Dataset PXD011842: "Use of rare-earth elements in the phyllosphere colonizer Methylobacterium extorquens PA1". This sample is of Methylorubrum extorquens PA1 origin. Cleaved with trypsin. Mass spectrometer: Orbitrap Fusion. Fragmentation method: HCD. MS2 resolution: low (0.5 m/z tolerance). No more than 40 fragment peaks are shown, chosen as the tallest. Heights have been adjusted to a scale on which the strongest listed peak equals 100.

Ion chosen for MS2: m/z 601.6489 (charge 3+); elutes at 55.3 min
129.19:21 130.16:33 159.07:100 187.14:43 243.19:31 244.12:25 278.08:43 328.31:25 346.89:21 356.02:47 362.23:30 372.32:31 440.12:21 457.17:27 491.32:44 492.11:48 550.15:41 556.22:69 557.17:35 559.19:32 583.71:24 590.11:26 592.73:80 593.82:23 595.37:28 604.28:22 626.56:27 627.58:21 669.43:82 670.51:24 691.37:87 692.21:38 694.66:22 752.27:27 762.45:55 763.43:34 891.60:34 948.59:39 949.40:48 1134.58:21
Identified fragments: y4 362.23 | y5 491.32 | y6 604.28 | y7 691.37 | y8 762.45 | y9 891.60 | y10 948.59 | y11 1134.58 | b2 243.19 | b6 669.43 | y1-H2O 129.19 | y1-NH3 130.16 | b4 or b8^2 457.17 | imm W 159.07 | b6 13C 670.51 | y7 13C 692.21 | y8 13C 763.43
Hits:
1) NKVDVIWGEASIESGAK | 99%
Modified residues: none
Elemental formula: C79H127N21O27
Calculated mass: 1801.9210 Da
Intensity explained: 47%
Measured neutral mass: 1801.925 Da